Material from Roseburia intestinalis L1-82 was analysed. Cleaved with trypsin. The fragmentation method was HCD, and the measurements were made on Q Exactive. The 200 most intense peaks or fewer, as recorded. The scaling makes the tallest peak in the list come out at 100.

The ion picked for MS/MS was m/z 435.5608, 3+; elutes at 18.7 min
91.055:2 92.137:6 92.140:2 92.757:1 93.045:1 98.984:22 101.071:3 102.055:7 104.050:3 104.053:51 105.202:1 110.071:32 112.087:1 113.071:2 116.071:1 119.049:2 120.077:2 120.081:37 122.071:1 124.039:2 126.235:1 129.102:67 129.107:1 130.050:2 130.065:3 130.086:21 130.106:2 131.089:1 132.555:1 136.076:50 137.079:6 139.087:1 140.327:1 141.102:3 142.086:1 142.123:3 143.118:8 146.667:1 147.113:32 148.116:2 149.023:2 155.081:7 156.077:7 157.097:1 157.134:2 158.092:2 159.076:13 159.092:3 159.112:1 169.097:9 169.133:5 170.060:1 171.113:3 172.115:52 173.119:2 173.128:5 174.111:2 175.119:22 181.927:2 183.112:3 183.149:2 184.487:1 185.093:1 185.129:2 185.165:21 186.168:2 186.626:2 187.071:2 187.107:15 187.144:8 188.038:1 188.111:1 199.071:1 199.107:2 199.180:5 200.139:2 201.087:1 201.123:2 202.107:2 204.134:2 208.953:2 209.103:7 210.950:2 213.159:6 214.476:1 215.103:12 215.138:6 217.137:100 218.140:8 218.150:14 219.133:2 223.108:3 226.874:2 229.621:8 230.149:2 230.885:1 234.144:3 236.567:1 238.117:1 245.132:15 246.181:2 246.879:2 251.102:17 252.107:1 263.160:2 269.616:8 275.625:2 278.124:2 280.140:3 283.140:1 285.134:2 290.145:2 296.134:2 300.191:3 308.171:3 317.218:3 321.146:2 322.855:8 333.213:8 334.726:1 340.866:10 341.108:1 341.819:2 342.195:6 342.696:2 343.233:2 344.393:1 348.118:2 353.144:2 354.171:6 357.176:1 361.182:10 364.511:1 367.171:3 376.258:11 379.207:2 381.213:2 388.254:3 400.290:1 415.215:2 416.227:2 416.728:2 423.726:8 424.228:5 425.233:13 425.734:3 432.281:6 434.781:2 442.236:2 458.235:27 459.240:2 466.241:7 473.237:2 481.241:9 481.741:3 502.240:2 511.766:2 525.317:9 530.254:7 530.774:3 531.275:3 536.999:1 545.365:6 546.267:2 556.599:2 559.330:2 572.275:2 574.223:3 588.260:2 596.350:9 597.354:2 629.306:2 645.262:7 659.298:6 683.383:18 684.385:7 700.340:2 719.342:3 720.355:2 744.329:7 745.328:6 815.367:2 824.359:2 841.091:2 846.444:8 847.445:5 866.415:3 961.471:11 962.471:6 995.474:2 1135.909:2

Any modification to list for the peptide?
The answer is no.

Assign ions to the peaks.
y1 +K (147.11), y2 +A (218.15), y3 +V (317.22), y3^2 (159.11), y4 +A (388.25), y5 +H (525.32), y5^2 (263.16), y6 +A (596.35), y7 +S (683.38), y7^2 (342.20), y8 +Y (846.44), y8^2 (423.73), y9 +D (961.47), y9^2 (481.24), y10^2 +V (530.77), b2 +MI (245.13), y1-H2O (129.10), y1-NH3 (130.09), y2-H2O (200.14), y2-NH3 (201.12), y3-NH3 (300.19), y8-NH3^2 (415.22), a2 (217.14), internal-SAH-H2O (278.12), internal-AHA (280.14), internal-SAH (296.13), internal-HAV (308.17), internal-SAHA (367.17), internal-AHAV (379.21), imm(M) (104.05), imm(H) (110.07), imm(Y) (136.08), y1-NH3 isotope (131.09), imm(Y) isotope (137.08), y1 isotope (148.12), a2 isotope (218.14), y7^2 isotope (342.70), y8^2 isotope (424.23), y9^2 isotope (481.74), y10^2 isotope (531.28), y6 isotope (597.35), y7 isotope (684.39), y8 isotope (847.45), y9 isotope (962.47)

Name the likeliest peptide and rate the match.
MIVDYSAHAVAK
Chance of being right: 0.99
Alternatives: none found

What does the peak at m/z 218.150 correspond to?
m/z 218.150 is assigned as y2, that is, the last 2 residues (AK), charge 1+.

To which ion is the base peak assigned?
The identity of the m/z 217.137 peak is a2: the first 2 residues (MI), charge 1+, minus CO.